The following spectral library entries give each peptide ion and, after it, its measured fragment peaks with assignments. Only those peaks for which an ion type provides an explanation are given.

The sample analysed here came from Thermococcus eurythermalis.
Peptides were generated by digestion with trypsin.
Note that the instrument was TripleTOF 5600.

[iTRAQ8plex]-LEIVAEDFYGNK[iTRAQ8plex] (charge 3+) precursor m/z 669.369
102.055   168 <Imm-E>
136.075   5245 <Imm-Y>
171.112   401 <VA internal>
173.092   405 <AE-CO internal>
193.096   149 <YG-CO internal>
201.087   985 <AE internal>
213.159   106 <IV internal>
221.093   295 <YG internal>
227.066   325 <ED-H2O internal>
235.108   629 <DF-CO internal>
243.133   154 <EI internal>
245.077   584 <ED internal>
263.101   145 <DF internal>
283.144   571 <FY-CO internal>
298.104   195 <AED-H2O internal>
300.154   179 <VAE internal>
305.210   1361 <intact tag>
311.138   109 <FY internal>
316.113   1259 <AED internal>
390.300   384 <a1>
415.182   322 <VAED internal>
418.294   3301 <b1>
451.315   1882 <y1>
519.340   752 <a2>
547.335   9999 <b2>
565.358   1427 <y2>
605.351   573 <y3-NH3>
622.379   5550 <y3>
632.423   1113 <a3>
642.407   126 <b3-H2O>
660.418   9182 <b3>
731.492   353 <a4>
741.479   109 <b4-H2O>
759.488   5680 <b4>
768.417   272 <y4-NH3>
785.441   1907 <y4>
830.525   160 <b5>
959.566   964 <b6>
1056.573   106 <b7-H2O>
1074.590   5564 <b7>
1176.578   153 <y7>
1193.671   167 <a8>
1221.667   480 <b8>
Confidence: very strong

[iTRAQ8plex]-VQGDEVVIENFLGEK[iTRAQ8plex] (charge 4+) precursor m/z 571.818
376.276   1722 <a1>
401.161   2411 <GDEV internal>
404.277   4823 <b1>
451.314   9999 <y1>
532.335   4233 <b2>
562.344   1378 <y2-H2O>
580.347   2252 <y2>
589.357   1563 <b3>
637.384   7579 <y3>
750.466   2515 <y4>
805.426   1722 <a5>
833.420   9749 <b5>
932.460   3975 <y14-NH3++>
932.499   2411 <b6>
994.564   1378 <y6-NH3>
Confidence: very strong

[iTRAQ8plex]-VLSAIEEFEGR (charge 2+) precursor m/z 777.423
158.090   482 <y1-NH3>
175.118   785 <y1>
232.138   1102 <y2>
376.283   619 <a1>
404.279   3657 <b1>
489.368   257 <a2>
508.251   785 <y4>
517.364   746 <b2>
586.378   362 <b3-H2O>
637.288   965 <y5>
657.424   301 <b4-H2O>
675.429   878 <b4>
766.336   906 <y6>
768.918   280 <precursor-NH3++>
950.450   1206 <y8>
1037.488   2065 <y9>
1150.582   2986 <y10>
1553.837   9999 <precursor>
Confidence: very strong

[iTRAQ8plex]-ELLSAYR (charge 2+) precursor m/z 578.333
136.074   2098 <Imm-Y>
158.090   585 <y1-NH3>
175.117   1814 <y1>
321.155   459 <y2-NH3>
434.259   1590 <b1>
496.254   662 <y4>
547.336   1708 <b2>
609.338   940 <y5>
660.413   512 <b3>
704.403   387 <y6-H2O>
722.419   1279 <y6>
729.441   546 <b4-H2O>
747.449   388 <b4>
800.484   343 <b5-H2O>
818.495   406 <b5>
981.558   463 <b6>
1155.663   9999 <precursor>
Confidence: very strong